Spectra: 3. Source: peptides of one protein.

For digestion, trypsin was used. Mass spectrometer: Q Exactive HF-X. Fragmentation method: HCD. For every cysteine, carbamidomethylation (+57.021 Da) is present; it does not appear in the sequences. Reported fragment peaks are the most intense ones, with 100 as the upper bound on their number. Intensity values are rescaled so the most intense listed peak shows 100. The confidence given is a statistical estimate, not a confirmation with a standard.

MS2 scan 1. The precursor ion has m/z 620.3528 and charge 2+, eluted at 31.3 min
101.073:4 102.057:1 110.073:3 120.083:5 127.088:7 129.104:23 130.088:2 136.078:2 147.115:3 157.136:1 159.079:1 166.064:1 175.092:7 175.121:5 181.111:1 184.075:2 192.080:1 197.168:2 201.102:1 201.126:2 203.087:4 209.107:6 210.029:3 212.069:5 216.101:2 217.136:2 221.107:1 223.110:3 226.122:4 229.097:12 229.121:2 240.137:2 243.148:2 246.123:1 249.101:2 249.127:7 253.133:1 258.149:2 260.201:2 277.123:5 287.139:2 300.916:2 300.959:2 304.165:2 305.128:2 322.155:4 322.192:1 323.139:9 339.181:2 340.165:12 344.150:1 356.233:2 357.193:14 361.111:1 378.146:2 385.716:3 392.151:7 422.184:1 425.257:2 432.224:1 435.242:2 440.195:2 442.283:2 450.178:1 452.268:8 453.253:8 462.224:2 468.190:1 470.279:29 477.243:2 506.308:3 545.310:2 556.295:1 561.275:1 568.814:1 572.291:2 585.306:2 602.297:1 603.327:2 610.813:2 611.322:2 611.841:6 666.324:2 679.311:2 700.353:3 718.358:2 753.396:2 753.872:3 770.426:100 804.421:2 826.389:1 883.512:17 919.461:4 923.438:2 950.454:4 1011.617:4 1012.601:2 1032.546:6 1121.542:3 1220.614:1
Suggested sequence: NNKIPQLQER
Conf.: almost certain, 99%
Lower-ranked matches: none found
Peaks accounted for:
m/z 175.121: y1
m/z 304.165: y2
m/z 432.224: y3
m/z 545.310: y4
m/z 770.426: y6
m/z 385.716: y6 2+
m/z 883.512: y7
m/z 1011.617: y8
m/z 506.308: y8 2+
m/z 229.097: b2
m/z 357.193: b3
m/z 470.279: b4
m/z 287.139: y2-NH3
m/z 753.396: y6-NH3
m/z 212.069: b2-NH3
m/z 339.181: b3-H2O
m/z 340.165: b3-NH3
m/z 452.268: b4-H2O
m/z 453.253: b4-NH3
m/z 201.102: a2
m/z 442.283: a4
m/z 611.841: parent-NH3 2+
m/z 226.122: internal PQ
m/z 243.148: internal NK
m/z 356.233: internal NKI
m/z 101.073: immonium Q
m/z 102.057: immonium E

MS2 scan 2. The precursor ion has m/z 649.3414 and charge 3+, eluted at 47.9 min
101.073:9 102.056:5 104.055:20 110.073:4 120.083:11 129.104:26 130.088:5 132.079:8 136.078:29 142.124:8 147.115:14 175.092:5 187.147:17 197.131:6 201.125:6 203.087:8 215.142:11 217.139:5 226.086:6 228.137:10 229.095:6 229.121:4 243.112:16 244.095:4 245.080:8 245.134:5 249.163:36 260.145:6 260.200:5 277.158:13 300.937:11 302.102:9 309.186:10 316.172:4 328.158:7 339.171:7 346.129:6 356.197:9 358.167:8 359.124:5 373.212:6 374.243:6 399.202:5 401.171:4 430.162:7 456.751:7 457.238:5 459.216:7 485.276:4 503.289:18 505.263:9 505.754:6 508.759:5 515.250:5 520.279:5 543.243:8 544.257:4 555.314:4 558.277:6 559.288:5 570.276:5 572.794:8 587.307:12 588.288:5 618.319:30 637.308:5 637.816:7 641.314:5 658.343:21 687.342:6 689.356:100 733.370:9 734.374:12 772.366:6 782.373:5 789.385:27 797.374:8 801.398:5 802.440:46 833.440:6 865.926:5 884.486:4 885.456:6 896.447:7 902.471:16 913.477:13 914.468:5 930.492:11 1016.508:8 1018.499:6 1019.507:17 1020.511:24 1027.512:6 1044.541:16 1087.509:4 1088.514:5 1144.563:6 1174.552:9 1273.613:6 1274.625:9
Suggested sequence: MKNNVAMLNQLADENIK
Conf.: almost certain, 99%
Lower-ranked matches: none found
Peaks accounted for:
m/z 147.115: y1
m/z 260.200: y2
m/z 374.243: y3
m/z 503.289: y4
m/z 618.319: y5
m/z 689.356: y6
m/z 802.440: y7
m/z 930.492: y8
m/z 1044.541: y9
m/z 260.145: b2
m/z 587.307: b5
m/z 658.343: b6
m/z 789.385: b7
m/z 902.471: b8
m/z 1016.508: b9
m/z 508.759: b9 2+
m/z 1144.563: b10
m/z 572.794: b10 2+
m/z 129.104: y1-H2O
m/z 130.088: y1-NH3
m/z 485.276: y4-H2O
m/z 913.477: y8-NH3
m/z 456.751: y8-H2O 2+
m/z 457.238: y8-NH3 2+
m/z 1027.512: y9-NH3
m/z 570.276: b5-NH3
m/z 641.314: b6-NH3
m/z 772.366: b7-NH3
m/z 885.456: b8-NH3
m/z 175.092: internal AM-CO
m/z 203.087: internal AM
m/z 217.139: internal ML-CO
m/z 226.086: internal EN-H2O
m/z 228.137: internal LN
m/z 229.095: internal NN
m/z 243.112: internal NQ
m/z 244.095: internal EN
m/z 245.080: internal DE
m/z 245.134: internal ML
m/z 316.172: internal AML
m/z 356.197: internal LNQ
m/z 359.124: internal DEN
m/z 399.202: internal NNVA
m/z 430.162: internal ADEN
m/z 101.073: immonium Q
m/z 102.056: immonium E
m/z 104.055: immonium M

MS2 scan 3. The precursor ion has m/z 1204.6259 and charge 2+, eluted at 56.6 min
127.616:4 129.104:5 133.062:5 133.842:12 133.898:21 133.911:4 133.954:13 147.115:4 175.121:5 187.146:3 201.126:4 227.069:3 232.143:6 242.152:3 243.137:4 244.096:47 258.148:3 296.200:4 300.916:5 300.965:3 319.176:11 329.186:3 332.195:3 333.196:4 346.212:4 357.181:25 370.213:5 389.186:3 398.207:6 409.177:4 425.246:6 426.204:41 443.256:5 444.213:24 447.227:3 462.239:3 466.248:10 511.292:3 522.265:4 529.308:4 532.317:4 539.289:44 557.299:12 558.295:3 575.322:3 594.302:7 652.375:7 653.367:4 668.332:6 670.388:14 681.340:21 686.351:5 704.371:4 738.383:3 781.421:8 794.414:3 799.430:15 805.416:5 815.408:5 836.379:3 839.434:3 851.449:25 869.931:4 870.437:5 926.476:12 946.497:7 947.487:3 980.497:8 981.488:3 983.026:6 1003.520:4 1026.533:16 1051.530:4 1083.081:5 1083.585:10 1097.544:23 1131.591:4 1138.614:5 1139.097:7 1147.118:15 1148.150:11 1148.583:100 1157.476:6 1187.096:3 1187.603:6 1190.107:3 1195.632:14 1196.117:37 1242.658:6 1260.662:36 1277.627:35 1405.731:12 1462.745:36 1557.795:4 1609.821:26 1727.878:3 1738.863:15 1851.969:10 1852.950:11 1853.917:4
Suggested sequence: DQISILEFGKEPAEGISQFSGR
Conf.: almost certain, 99%
Lower-ranked matches: none found
Peaks accounted for:
m/z 175.121: y1
m/z 232.143: y2
m/z 319.176: y3
m/z 466.248: y4
m/z 594.302: y5
m/z 681.340: y6
m/z 794.414: y7
m/z 851.449: y8
m/z 980.497: y9
m/z 1051.530: y10
m/z 1148.583: y11
m/z 1277.627: y12
m/z 1405.731: y13
m/z 1462.745: y14
m/z 1609.821: y15
m/z 805.416: y15 2+
m/z 1738.863: y16
m/z 869.931: y16 2+
m/z 926.476: y17 2+
m/z 983.026: y18 2+
m/z 1026.533: y19 2+
m/z 1083.081: y20 2+
m/z 1147.118: y21 2+
m/z 244.096: b2
m/z 357.181: b3
m/z 444.213: b4
m/z 557.299: b5
m/z 670.388: b6
m/z 799.430: b7
m/z 946.497: b8
m/z 1003.520: b9
m/z 1260.662: b11
m/z 1557.795: b14
m/z 227.069: b2-NH3
m/z 426.204: b4-H2O
m/z 539.289: b5-H2O
m/z 652.375: b6-H2O
m/z 653.367: b6-NH3
m/z 781.421: b7-H2O
m/z 1242.658: b11-H2O
m/z 329.186: a3
m/z 529.308: a5
m/z 1195.632: parent-H2O 2+
m/z 1196.117: parent-NH3 2+
m/z 201.126: internal IS
m/z 242.152: internal QI
m/z 243.137: internal LE
m/z 258.148: internal KE
m/z 333.196: internal FGK
m/z 443.256: internal SILE
m/z 447.227: internal LEFG
m/z 462.239: internal EFGK
m/z 870.437: y16 2+ isotope
m/z 1083.585: y20 2+ isotope

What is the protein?
Toxic anion resistance protein (RAK27_13155, A0AAW9JS43, Carnobacterium maltaromaticum).

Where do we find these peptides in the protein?
DQISILEFGKEPAEGISQFSGR (48-69), MKNNVAMLNQLADENIK (148-164), NNKIPQLQER (185-194).

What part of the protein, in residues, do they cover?
Covered residues: 49/367 (13%).